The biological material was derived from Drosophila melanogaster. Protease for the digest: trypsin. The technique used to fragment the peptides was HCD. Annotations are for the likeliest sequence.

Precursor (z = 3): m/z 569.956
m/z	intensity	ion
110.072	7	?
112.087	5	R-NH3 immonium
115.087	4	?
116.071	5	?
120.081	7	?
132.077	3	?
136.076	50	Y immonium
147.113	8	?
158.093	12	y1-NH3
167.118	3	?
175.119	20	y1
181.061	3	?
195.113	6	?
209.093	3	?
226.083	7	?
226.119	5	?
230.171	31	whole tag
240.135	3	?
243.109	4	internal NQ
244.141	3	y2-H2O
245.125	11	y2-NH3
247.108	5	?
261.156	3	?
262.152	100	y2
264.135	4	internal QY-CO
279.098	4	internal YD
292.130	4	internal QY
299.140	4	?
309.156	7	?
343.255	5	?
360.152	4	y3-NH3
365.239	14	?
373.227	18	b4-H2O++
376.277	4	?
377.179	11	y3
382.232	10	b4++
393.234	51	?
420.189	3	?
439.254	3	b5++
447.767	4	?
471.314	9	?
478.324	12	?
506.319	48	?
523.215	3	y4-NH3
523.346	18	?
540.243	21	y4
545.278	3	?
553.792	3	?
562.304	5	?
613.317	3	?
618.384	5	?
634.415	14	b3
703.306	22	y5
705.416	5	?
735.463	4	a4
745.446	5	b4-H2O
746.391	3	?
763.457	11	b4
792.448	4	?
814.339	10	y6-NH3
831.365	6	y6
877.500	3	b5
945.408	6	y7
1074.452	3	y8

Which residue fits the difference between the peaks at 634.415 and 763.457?
The spacing comes out at 129.042. That corresponds to glutamate (E), residue mass 129.043.

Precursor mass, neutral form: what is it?
1706.846 Da, the result of (m/z minus 1.00728) times 3.

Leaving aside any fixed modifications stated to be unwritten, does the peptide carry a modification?
Yes (a TMT 6/10/11-plex tag on K3).

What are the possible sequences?
YLK(+229.16)ENQYYDSR, probability 99%

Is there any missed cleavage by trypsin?
The enzyme failed to cut after K3, giving a count of 1.

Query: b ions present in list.
b3, b4 and b5.

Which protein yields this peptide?
Clathrin heavy chain (Chc, P29742), residues 894 to 904.